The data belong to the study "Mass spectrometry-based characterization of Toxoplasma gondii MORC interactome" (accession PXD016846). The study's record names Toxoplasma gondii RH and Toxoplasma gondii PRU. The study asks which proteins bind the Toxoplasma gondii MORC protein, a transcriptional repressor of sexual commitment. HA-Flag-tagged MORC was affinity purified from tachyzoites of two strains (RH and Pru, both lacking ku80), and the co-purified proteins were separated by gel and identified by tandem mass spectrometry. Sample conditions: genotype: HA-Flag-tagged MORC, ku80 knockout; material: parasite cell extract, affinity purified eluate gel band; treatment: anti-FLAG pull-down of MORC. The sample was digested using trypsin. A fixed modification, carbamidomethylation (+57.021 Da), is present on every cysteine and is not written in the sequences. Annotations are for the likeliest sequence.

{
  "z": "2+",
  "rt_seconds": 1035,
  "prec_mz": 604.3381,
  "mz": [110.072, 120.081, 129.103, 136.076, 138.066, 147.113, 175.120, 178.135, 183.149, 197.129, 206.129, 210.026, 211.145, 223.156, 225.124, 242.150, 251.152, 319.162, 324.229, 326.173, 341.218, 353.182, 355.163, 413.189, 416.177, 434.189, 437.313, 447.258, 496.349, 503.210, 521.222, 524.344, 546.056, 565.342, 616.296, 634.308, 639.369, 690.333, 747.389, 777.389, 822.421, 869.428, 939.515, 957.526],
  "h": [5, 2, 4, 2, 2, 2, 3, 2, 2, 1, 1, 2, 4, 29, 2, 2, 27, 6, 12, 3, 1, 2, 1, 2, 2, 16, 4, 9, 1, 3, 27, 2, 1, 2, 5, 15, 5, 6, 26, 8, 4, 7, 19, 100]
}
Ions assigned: 147.11 -> y1+ +K, 319.16 -> y3+ +GD, 434.19 -> y4+ +N[Deamidated], 521.22 -> y5+ +S, 634.31 -> y6+ +L, 747.39 -> y7+ +L, 957.53 -> y9+ +PI, 251.15 -> b2+ +HL, 129.10 -> y1-H2O+, 416.18 -> y4-H2O+, 503.21 -> y5-H2O+, 616.30 -> y6-H2O+, 939.52 -> y9-H2O+, 223.16 -> a2+, 183.15 -> int(LP-CO), 211.15 -> int(LP), 324.23 -> int(LPI), 437.31 -> int(LPIL), 524.34 -> int(PILLS), 639.37 -> int(PILLSN[Deamidated]), 110.07 -> imm(H)
Leading candidate: HLPILLSN[Deamidated]GDK
Match probability: 98%
Also possible: nothing close
Chemical formula: C54H90N14O17
Theoretical neutral mass: 1206.6608 Da
Precursor mass error: +0.7 ppm
Bond coverage: 7 of 10
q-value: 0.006
Protein match: Aminopeptidase N, putative (BN1205_065140, B9Q7I5)
Location: 230-240
Precursor neutral mass: 1206.662 Da
Residues whose order the peaks leave open: H1-L2, P3-I4, G9-D10